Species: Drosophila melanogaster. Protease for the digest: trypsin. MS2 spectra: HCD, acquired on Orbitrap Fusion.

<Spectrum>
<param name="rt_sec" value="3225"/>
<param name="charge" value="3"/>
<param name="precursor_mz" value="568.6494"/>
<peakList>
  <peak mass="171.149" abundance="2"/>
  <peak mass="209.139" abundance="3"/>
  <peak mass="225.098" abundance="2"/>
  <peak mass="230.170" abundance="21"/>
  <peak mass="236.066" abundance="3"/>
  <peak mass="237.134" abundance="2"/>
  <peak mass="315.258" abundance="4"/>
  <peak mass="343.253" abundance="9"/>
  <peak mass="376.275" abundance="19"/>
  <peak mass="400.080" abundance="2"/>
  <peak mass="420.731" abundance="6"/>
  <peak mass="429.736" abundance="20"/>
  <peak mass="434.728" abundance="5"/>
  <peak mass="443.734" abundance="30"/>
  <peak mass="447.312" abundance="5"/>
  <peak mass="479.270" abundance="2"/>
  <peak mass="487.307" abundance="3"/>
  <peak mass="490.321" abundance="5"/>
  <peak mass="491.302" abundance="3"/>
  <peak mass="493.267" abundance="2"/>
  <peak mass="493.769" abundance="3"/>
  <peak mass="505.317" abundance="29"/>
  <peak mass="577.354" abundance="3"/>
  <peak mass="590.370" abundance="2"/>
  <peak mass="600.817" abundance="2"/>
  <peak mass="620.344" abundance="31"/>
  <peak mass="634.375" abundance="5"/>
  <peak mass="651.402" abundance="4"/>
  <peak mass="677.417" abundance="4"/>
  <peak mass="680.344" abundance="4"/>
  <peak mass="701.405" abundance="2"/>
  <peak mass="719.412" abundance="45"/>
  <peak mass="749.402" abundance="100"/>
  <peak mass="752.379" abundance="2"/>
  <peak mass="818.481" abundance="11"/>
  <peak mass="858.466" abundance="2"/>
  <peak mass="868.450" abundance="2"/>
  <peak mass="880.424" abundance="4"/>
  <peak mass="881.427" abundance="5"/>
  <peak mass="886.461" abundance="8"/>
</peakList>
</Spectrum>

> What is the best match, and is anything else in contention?
- [TMT6plex]-IFSGDHVVDEK[TMT6plex] (confident, 99%)

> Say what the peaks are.
209.139 internal-HV-CO | 230.170 intact tag | 237.134 internal-HV | 315.258 a1 | 343.253 b1 | 376.275 y1 | 434.728 b6-H2O^2 | 443.734 b6^2 | 487.307 y2-H2O | 490.321 b2 | 493.267 b7^2 | 505.317 y2 | 577.354 b3 | 620.344 y3 | 634.375 b4 | 701.405 y4-H2O | 719.412 y4 | 749.402 b5 | 818.481 y5 | 858.466 a6 | 868.450 b6-H2O | 886.461 b6

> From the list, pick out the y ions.
y1, y2, y3, y4 and y5.